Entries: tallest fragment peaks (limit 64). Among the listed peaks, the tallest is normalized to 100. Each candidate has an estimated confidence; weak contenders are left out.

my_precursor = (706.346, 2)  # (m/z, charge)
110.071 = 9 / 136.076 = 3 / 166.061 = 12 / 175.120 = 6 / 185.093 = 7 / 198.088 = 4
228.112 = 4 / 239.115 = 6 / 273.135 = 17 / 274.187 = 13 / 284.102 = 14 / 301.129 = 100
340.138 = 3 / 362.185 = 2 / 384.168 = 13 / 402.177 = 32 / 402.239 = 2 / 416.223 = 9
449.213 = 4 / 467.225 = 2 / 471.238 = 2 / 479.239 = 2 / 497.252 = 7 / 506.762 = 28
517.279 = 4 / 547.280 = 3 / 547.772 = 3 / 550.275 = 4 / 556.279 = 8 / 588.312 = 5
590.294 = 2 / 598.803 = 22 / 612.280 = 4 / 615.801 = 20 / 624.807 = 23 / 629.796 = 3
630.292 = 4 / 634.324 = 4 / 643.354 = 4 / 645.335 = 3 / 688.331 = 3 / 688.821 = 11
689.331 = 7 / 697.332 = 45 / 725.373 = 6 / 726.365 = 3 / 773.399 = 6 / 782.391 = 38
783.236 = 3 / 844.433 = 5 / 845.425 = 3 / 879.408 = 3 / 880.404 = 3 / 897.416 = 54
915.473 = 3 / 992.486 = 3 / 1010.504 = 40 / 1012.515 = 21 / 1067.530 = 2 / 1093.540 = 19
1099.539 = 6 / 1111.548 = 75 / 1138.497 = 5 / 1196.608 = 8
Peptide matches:
1. GSAPSPAAQQTPGSR	0.90
Molecular formula: C57H94N20O22
Theoretical neutral mass: 1410.6852 Da
Intensity explained: 25%
Protein match: Two pore calcium channel protein 1 (Tpcn1, Q9WTN5)
Residues whose order the peaks leave open: G1-S2, G13-S14
Marked peaks:
  175.120 y_1+
  198.088 b_3-H2O+
  416.223 y_4+
  506.762 y_10++
  517.279 y_5+
  550.275 y_11++
  590.294 y_12-NH3++
  598.803 y_12++
  634.324 y_13++
  645.335 y_6+
  697.332 prec-H2O++
  773.399 y_7+
  844.433 y_8+
  915.473 y_9+
  1012.515 y_10+
  1093.540 b_12+
  1099.539 y_11+
  1196.608 y_12+

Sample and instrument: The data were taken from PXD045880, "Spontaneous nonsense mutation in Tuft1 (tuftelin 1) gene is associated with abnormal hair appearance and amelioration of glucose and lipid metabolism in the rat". Taxonomy: Rattus norvegicus. Recorded for this sample: strain: BXH6 recombinant inbred; material: liver; genotype: wild type. Digest: trypsin. Fragmentation: HCD; instrument: Orbitrap Exploris 480.